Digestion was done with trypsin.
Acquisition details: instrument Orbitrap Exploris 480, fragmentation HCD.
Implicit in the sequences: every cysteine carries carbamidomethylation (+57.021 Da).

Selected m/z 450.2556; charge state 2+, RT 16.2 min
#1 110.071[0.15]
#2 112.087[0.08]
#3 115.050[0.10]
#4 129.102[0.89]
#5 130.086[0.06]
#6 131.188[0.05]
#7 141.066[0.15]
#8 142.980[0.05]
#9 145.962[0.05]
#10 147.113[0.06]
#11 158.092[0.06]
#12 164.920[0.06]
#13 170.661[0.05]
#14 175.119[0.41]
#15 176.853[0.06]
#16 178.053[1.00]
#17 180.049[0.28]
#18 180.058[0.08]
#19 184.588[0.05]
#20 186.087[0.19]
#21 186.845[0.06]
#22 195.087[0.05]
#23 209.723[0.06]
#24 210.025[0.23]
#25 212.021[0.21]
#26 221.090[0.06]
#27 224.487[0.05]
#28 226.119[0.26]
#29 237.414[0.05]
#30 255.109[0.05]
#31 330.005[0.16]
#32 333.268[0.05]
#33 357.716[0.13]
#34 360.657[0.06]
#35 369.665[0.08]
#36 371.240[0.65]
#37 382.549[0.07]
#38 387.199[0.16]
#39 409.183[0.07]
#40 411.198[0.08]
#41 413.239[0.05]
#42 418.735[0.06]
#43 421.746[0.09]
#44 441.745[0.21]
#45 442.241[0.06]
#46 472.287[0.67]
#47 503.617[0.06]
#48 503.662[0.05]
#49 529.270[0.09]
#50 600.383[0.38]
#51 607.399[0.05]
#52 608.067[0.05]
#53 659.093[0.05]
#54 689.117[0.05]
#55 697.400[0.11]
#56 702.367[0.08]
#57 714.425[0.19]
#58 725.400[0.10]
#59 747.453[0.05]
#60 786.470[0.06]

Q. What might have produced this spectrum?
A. GGANKTPVR 0.99

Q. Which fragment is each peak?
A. y1 = 175.119, y3 = 371.240, y4 = 472.287, y5 = 600.383, y6 = 714.425, y6^2+ = 357.716, y8^2+ = 421.746, b2 = 115.050, b3 = 186.087, b6 = 529.270, b8 = 725.400, y6-17 = 697.400, b5-17 = 411.198, a3 = 158.092, p-17^2+ = 441.745, imm(R-17) = 112.087

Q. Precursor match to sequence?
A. A theoretical m/z of 450.2565 puts the error at -2.0 ppm.

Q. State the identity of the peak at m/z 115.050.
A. m/z: 115.050 | Ion: b2 | Description: the first 2 residues (GG), charge 1+

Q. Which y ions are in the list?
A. y1, y3, y4, y5, y6 and y8.